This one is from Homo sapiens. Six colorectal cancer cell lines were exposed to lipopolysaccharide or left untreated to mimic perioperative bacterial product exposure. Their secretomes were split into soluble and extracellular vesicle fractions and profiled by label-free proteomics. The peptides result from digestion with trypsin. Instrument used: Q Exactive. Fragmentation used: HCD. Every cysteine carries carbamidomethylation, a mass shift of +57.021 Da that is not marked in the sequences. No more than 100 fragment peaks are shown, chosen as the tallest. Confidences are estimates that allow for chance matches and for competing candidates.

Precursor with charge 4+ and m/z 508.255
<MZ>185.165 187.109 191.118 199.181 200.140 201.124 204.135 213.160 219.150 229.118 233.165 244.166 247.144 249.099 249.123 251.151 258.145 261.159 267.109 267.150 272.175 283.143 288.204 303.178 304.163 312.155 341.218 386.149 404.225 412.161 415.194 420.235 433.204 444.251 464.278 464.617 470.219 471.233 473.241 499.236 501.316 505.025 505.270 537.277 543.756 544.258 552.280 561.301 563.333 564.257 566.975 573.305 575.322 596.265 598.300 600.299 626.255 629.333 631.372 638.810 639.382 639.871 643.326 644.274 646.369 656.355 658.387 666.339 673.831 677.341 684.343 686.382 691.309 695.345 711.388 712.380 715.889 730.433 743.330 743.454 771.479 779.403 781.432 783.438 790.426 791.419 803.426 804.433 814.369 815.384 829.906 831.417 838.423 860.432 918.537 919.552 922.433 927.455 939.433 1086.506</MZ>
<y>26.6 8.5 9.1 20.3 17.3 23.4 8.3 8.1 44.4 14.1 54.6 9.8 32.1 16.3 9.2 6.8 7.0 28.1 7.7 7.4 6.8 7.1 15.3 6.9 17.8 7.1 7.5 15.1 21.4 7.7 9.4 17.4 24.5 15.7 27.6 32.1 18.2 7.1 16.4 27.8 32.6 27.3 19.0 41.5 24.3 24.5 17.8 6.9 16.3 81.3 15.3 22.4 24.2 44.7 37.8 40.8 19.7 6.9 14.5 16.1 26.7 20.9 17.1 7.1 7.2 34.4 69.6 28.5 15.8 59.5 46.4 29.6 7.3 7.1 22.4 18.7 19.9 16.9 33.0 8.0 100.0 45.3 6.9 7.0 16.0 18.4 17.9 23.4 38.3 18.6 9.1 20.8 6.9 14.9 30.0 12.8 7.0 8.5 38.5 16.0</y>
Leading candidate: RPPS[Formyl]AFFLFCSEYRPK [50%]; else [Formyl]-RPPSAFFLFCSEYRPK [20%]
Fragment annotation, taking the likeliest candidate:
- y2, 244.17
- y7++, 470.22
- b5, 537.28
- y8++, 543.76
- y8++ isotope, 544.26
- y4, 563.33
- y9++, 600.30
- a6, 656.36
- b6-H2O, 666.34
- y10++, 673.83
- prec+++, 677.34
- b6, 684.34
- y6, 779.40
- b7, 831.42
- y7, 939.43
- y8, 1086.51